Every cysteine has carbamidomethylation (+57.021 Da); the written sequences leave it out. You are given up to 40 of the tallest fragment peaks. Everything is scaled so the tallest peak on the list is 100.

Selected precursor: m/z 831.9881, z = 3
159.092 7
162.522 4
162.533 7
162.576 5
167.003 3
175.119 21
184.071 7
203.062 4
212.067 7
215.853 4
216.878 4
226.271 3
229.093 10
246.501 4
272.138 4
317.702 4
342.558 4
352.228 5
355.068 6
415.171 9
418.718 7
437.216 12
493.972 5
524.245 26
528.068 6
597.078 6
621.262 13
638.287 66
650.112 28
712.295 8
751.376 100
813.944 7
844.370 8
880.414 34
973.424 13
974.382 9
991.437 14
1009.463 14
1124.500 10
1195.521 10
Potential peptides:
- NNWKDWEDDS(+79.97)DEELNSFDR (confidence 99%)
Modified residues: phosphorylation on S10
Formula: C102H141N28O44P
Calculated monoisotopic mass: 2492.9394 Da
Share of listed intensity explained: 72%
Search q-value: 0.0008
Source protein: Prostaglandin E synthase 3 (LOC113065460, A0A6P6M9D2)
Residues: 104-122
Annotation: 159.092 is W immonium, 175.119 is y1, 212.067 is b2-NH3, 229.093 is b2, 272.138 is b4++, 415.171 is b3, 437.216 is y3, 524.245 is y4, 621.262 is y5-NH3, 638.287 is y5, 712.295 is y12-H3PO4++, 751.376 is y6, 844.370 is b6, 880.414 is y7, 973.424 is b7, 991.437 is y8-H2O, 1009.463 is y8, 1124.500 is y9

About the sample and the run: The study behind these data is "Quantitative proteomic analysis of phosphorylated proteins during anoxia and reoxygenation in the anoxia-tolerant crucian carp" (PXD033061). Sampled organism(s): Carassius carassius. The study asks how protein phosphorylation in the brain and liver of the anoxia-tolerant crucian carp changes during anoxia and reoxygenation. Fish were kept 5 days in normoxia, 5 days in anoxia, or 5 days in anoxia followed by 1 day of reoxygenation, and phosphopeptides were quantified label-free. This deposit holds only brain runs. Experimental condition: material: brain; extract: phosphopeptides (TiO2 enrichment). Cleavage enzyme: trypsin. Run on Q Exactive.